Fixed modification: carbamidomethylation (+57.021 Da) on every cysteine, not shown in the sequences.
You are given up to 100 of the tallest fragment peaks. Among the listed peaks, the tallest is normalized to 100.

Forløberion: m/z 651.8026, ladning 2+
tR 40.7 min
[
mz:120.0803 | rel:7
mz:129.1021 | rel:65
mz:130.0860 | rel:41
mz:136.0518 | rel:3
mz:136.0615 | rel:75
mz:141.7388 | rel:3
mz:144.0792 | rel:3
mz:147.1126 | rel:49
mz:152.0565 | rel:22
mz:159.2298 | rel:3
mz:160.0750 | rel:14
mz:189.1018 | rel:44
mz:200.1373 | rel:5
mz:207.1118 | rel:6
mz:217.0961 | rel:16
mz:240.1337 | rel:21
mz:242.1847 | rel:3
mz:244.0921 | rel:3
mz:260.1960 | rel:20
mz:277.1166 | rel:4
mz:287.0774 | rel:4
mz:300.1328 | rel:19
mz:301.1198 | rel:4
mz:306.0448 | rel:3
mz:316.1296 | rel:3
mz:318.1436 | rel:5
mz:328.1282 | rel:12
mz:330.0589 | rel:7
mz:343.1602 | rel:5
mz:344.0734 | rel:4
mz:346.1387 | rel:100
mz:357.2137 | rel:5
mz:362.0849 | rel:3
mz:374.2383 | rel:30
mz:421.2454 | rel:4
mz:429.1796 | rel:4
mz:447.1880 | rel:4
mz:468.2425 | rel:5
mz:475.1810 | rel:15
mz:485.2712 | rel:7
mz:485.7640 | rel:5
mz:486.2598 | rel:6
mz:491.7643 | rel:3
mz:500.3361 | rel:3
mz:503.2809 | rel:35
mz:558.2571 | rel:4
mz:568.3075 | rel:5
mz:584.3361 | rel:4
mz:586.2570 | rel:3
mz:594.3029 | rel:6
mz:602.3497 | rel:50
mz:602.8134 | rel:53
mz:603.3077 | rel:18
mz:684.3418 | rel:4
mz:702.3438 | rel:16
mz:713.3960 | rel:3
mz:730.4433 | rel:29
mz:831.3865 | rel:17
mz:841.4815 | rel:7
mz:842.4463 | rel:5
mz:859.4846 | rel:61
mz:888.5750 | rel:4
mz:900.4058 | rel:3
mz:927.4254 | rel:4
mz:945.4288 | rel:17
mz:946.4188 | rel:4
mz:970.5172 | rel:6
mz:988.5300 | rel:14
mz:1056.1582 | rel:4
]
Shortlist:
* S(+79.97)FEEKVENLK 99%
Modified residues: phosphorylation on S1; Calculated monoisotopic mass: 1301.5904 Da; Intensity explained: 67%; Cleavages seen: 9 of 9; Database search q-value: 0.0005; Species: Mus musculus
What each peak is:
ion	m/z
imm F	120.0803
y1-H2O	129.1021
y1-NH3	130.0860
y1	147.1126
b2-H3PO4	217.0961
y2-H2O	242.1847
EN internal	244.0921
y2	260.1960
FE internal	277.1166
a2	287.0774
VEN internal	343.1602
b3-H3PO4	346.1387
y3-NH3	357.2137
y3	374.2383
y7-H2O²⁺	421.2454
b4-H3PO4	475.1810
y4-H2O	485.2712
y8-H2O²⁺	485.7640
y4-NH3	486.2598
y4	503.2809
y9²⁺	568.3075
y5-H2O	584.3361
y5	602.3497
parent-H3PO4²⁺	602.8134
b6-H3PO4	702.3438
y6	730.4433
b7-H3PO4	831.3865
y7-H2O	841.4815
y7	859.4846
b8-H3PO4	945.4288
y8-H2O	970.5172
y8	988.5300

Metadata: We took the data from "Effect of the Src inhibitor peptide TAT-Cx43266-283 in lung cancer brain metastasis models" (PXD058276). The sample material stems from Mus musculus. Experimental condition: extract: phosphopeptides (titanium dioxide enrichment). The digestion used trypsin. Which instrument? Q Exactive.